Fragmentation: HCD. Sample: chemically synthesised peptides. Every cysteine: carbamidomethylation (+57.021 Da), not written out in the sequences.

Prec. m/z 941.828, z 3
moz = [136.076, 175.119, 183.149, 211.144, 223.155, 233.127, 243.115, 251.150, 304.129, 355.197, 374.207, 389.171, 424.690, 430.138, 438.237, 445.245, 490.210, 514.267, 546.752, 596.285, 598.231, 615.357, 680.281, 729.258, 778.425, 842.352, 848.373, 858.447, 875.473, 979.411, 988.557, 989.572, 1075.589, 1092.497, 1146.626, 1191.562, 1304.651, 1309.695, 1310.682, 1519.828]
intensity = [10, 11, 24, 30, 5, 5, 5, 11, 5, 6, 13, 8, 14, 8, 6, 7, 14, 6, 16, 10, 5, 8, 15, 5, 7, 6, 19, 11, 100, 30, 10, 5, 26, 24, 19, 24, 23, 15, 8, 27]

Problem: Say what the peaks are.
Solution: 136.076 [immonium Y], 175.119 [y1], 183.149 [LP-CO internal], 211.144 [LP internal], 223.155 [a2], 251.150 [b2], 374.207 [PLY internal], 389.171 [b7++], 424.690 [b8++], 430.138 [PDGC internal], 438.237 [y7++], 445.245 [PLYA internal], 490.210 [b9++], 546.752 [b10++], 596.285 [b11++], 598.231 [PDGCPA internal], 615.357 [y5], 680.281 [b6], 778.425 [y6], 848.373 [b8], 858.447 [y7-NH3], 875.473 [y7], 979.411 [b9], 988.557 [y8], 1075.589 [y9], 1092.497 [b10], 1146.626 [y10], 1191.562 [b11], 1304.651 [b12], 1309.695 [y11], 1519.828 [y13]

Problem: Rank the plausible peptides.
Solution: HLPDGCPAMLVLPLYASLPYAQQLR - very high, 99%

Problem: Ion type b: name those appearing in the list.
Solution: b2, b6, b7, b8, b9, b10, b11 and b12.

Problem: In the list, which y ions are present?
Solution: y1, y5, y6, y7, y8, y9, y10, y11 and y13.

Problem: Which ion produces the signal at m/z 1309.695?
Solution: m/z 1309.695 corresponds to y11, i.e. the last 11 residues (YASLPYAQQLR), charge 1+.